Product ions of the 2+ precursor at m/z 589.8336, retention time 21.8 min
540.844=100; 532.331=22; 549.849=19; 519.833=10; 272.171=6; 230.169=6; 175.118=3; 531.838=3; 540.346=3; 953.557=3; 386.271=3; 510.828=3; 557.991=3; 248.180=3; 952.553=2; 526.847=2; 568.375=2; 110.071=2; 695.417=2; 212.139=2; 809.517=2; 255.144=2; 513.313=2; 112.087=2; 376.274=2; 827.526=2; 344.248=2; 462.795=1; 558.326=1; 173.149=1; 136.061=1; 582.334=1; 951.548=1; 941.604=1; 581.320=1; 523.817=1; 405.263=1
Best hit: [TMT6plex]-RLS[Phospho]IQPR, probability 90% / [TMT6plex]-RLS[Phospho]AIGPR, probability 5%
Calculated mass: 1177.6535 Da; Error: -0.8 ppm; Share of listed intensity explained: 59%; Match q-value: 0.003; Species: Danio rerio; Order not shown by the fragments: L2-S3, I4-Q5
Peak annotations for the first candidate:
540.844=100 = prec-H3PO4++; 532.331=22 = ?; 549.849=19 = ?; 519.833=10 = ?; 272.171=6 = y2+; 230.169=6 = intact tag; 175.118=3 = y1+; 531.838=3 = ?; 540.346=3 = ?; 953.557=3 = ?; 386.271=3 = b1+; 510.828=3 = ?; 557.991=3 = ?; 248.180=3 = ?; 952.553=2 = ?; 526.847=2 = ?; 568.375=2 = b3-H3PO4+; 110.071=2 = ?; 695.417=2 = y6-H3PO4+; 212.139=2 = ?; 809.517=2 = b5-H3PO4+; 255.144=2 = y2-NH3+; 513.313=2 = y4+; 112.087=2 = immonium R-NH3; 376.274=2 = ?; 827.526=2 = ?; 344.248=2 = ?; 462.795=1 = ?; 558.326=1 = ?; 173.149=1 = ?; 136.061=1 = ?; 582.334=1 = y5-H3PO4+; 951.548=1 = ?; 941.604=1 = ?; 581.320=1 = prec-NH3++; 523.817=1 = ?; 405.263=1 = b5-H3PO4++

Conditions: The analysed material came from Danio rerio. Recorded for this sample: material: liver; extract: IMAC phosphopeptide enrichment; tmt mix: wild type and elovl6 knockout livers. The digesting enzyme was trypsin. Instrument and fragmentation method: Q Exactive Plus, HCD.